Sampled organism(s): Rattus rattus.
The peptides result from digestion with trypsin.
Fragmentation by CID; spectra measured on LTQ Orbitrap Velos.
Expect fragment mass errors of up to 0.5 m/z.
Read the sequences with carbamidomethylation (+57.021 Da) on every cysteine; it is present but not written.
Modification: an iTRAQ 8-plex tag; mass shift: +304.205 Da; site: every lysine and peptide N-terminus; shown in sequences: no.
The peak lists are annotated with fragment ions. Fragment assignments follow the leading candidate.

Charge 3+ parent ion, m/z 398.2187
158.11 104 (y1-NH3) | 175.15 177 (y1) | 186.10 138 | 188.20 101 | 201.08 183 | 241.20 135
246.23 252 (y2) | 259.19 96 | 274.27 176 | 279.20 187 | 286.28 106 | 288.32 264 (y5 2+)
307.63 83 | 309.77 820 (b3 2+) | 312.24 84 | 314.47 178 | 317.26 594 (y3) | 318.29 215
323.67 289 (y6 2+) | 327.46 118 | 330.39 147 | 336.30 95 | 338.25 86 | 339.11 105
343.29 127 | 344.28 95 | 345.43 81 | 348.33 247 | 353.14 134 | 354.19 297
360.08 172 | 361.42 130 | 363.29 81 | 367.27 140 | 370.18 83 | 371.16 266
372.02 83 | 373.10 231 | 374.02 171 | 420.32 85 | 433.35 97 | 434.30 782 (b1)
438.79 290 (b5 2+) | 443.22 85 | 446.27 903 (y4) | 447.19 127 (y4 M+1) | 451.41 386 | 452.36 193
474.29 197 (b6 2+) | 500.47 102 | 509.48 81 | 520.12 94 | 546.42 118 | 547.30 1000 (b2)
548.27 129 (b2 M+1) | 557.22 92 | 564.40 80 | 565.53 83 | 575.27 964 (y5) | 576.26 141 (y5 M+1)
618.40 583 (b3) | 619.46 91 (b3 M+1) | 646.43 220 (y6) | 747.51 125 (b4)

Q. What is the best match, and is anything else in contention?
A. ELAEEAAR
Chance of being right: 99%
Other contenders: none in contention

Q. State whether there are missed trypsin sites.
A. None.